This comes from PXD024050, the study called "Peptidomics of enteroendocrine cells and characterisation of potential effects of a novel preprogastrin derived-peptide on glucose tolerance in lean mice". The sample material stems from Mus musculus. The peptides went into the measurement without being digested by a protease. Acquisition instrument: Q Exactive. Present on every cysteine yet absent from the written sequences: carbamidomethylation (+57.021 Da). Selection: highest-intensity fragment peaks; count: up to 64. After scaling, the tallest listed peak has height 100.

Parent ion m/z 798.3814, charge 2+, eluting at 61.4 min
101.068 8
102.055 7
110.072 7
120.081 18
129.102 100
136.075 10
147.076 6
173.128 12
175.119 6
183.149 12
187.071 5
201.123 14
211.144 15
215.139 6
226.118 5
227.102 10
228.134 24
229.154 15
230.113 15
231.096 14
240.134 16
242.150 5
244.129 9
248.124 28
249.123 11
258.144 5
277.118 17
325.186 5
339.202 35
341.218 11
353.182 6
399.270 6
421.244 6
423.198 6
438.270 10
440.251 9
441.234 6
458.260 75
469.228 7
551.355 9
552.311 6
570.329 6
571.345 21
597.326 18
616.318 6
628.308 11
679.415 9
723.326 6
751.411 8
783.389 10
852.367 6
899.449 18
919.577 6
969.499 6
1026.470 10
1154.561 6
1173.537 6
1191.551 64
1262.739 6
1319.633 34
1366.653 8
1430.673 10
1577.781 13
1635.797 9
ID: FEKPLEEKGEGGEF
Conf.: strong
Calculated mass: 1594.7515 Da | Error: -2.0 ppm | Explained intensity: 22% | Protein's organism: Mus musculus | Order not fixed by the main ion series: F1-E2, P4-E6, K8-E13
Fragment assignments: y7 (723.326) | y8 +E (852.367) | y11 +PLE (1191.551) | y12 +K (1319.633) | b2 +FE (277.118) | b13 (1430.673) | y11-H2O (1173.537) | b5-H2O (597.326) | a2 (249.123) | Imm-E (102.055) | Imm-F (120.081)